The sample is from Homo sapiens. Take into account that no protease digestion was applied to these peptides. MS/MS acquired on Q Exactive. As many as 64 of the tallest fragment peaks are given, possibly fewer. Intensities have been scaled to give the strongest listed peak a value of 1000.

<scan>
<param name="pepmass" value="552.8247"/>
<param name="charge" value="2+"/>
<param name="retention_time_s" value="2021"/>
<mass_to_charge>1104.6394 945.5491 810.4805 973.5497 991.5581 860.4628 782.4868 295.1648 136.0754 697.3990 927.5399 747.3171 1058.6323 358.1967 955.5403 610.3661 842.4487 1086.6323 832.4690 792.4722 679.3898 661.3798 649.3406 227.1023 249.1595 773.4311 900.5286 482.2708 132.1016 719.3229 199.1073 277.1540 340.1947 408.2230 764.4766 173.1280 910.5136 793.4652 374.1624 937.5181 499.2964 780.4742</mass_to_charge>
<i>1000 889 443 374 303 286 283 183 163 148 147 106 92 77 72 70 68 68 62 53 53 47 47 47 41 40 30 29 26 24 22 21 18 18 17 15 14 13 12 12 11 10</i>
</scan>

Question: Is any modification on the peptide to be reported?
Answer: Modifications to report: none.

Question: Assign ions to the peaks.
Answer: {"prec": 1104.6394, "a(8)": 945.5491, "b(7)": 810.4805, "b(8)": 973.5497, "y(8)": 991.5581, "a(7)": 782.4868, "y(2)": 295.1648, "imm(Y)": 136.0754, "b(6)": 697.3990, "b(8)-H2O": 955.5403, "b(5)": 610.3661, "b(7)-H2O": 792.4722, "b(6)-H2O": 679.3898, "b(4)": 482.2708, "y(1)": 132.1016, "y(2)-H2O": 277.1540, "b(6)-H2O++": 340.1947}

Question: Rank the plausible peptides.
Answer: {"LPRDKSLYL": "99%"}

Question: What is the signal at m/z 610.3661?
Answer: At m/z 610.3661: b(5), corresponding to the first 5 residues (LPRDK), charge 1+.

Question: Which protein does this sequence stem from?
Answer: TOX high mobility group box family member 2 (TOX2, Q96NM4), residues 479 to 487.

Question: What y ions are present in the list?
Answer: y1, y2 and y8.

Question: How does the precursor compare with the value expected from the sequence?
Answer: The computed m/z is 552.8242; the error is therefore +0.9 ppm.